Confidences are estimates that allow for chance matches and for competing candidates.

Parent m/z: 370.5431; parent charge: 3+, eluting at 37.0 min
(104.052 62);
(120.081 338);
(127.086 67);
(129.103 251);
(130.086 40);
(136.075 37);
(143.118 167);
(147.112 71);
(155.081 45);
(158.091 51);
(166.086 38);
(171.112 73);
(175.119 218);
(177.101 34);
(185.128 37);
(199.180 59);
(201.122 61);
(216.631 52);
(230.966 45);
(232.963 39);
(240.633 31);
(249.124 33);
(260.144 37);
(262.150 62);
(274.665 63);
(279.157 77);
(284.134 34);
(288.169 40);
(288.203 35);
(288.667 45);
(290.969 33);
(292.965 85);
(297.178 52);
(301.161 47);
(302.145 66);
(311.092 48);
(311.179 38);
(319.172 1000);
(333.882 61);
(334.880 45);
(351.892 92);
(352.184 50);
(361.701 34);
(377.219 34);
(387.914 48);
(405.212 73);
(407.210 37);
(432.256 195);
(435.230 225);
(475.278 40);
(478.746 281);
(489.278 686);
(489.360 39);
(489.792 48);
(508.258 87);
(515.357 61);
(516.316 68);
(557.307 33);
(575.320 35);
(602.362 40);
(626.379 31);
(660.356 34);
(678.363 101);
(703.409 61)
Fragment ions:
ion	m/z
immonium M	104.052
immonium F	120.081
int(LG-CO)	143.118
y1-NH3	158.091
int(LG)	171.112
y1	175.119
y4(2+)	216.631
int(FT)	249.124
b2	260.144
y2	262.150
y3-H2O	301.161
y3-NH3	302.145
y3	319.172
int(KFT)	377.219
b3	407.210
y4	432.256
y5	489.278
y9(2+)	489.792
b4	508.258
y6	602.362
b6-H2O	660.356
b6	678.363
y7	703.409
Matches:
1) MKFTLGLGSR (prob. 0.99)
Modifications: none; Theoretical neutral mass: 1108.6063 Da; Precursor mass error: +1.1 ppm; Share of listed intensity explained: 57%; Neutral mass: 1108.607 Da

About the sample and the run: Experimental condition: run type: standard. Fragmented by HCD. Material: synthetic peptides.